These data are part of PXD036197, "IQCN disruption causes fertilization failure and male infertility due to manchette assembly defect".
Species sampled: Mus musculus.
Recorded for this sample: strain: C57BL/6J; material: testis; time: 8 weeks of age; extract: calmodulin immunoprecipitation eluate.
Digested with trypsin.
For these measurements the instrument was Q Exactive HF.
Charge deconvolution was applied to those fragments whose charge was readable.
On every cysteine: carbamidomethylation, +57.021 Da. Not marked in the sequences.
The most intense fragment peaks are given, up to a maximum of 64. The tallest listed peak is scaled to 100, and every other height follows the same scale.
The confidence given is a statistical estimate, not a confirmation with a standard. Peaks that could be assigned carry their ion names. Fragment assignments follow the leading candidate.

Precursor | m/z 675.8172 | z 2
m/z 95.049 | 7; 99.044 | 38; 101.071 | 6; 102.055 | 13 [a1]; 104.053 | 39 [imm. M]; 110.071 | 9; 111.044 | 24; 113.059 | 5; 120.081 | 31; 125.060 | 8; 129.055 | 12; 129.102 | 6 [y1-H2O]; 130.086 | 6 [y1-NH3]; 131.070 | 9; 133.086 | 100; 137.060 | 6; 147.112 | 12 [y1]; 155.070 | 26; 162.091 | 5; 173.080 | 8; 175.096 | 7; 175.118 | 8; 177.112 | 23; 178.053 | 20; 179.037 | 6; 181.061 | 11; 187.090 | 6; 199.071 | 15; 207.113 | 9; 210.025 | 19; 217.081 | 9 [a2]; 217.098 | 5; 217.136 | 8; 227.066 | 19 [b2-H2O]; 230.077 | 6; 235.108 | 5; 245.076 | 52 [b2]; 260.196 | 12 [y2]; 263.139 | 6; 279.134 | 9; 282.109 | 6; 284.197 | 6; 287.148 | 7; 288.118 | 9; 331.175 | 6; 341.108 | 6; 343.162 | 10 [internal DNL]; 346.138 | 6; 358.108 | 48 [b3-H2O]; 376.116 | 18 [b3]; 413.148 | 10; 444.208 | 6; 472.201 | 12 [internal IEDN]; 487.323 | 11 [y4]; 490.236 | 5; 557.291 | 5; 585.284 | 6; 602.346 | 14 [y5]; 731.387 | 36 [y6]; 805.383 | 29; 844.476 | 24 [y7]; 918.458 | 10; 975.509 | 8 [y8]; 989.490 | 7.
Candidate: EDMMIEDNLLK, probability 0.99
Modifications: none; Molecular formula: C56H95N13O21S2; Calculated monoisotopic mass: 1349.6207 Da; Precursor mass error: -0.6 ppm; Explained intensity: 37%; From protein: Coiled-coil domain-containing protein 39 (Ccdc39, Q9D5Y1); Position in protein: 555-565; Neutral mass: 1349.620 Da; Stretches of unproven order: E1-D2, N8-L9